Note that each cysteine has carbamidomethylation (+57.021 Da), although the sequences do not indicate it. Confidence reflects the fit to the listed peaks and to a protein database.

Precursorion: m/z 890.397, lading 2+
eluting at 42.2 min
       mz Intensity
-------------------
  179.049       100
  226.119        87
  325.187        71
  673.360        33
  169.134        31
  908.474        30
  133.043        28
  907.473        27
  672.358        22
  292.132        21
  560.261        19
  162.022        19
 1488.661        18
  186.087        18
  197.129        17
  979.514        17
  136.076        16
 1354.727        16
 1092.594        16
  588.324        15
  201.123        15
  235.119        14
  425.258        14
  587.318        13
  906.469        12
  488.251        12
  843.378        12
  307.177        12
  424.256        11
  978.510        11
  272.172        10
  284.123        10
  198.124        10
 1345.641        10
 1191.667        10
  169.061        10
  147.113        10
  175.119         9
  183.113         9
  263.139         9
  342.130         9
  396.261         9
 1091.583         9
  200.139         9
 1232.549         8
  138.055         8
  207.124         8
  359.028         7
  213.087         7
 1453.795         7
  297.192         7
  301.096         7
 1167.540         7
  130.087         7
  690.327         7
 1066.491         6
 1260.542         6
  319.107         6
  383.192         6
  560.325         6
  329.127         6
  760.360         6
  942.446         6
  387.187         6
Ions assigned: 179.049 = y1; 292.132 = y2; 186.087 = b2; 560.261 = b5; 843.378 = b8; 942.446 = b9; 1260.542 = b12; 1488.661 = b14; 169.061 = b2-NH3; 1232.549 = a12; 284.123 = PGE internal; 301.096 = CSA-H2O internal; 319.107 = CSA internal; 383.192 = PGEV internal; 387.187 = SALD internal; 133.043 = imm(C(cam))
Interpretation: GQMSRPGEVCSALDLC
Est. probability: 0.90
PTMs: only the fixed ones
Elemental formula: C70H118N22O26S3
Theoretical neutral mass: 1778.7750 Da
Bonds covered: 7 of 15
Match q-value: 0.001
Precursor neutral mass: 1778.779 Da
Residues whose order the peaks leave open: G1-Q2, M3-R5, P6-E8, C10-A12, L13-D14

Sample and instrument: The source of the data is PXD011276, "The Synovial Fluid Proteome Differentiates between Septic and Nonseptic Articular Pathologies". The sample was sourced from Equus caballus. Sample details: material: synovial fluid; health: healthy; collection: post mortem, abattoir; extract: ProteoMiner low-abundance protein enrichment, on-bead tryptic digest. The protein sample was treated with trypsin for digestion. The mass spectrometer was Q Exactive.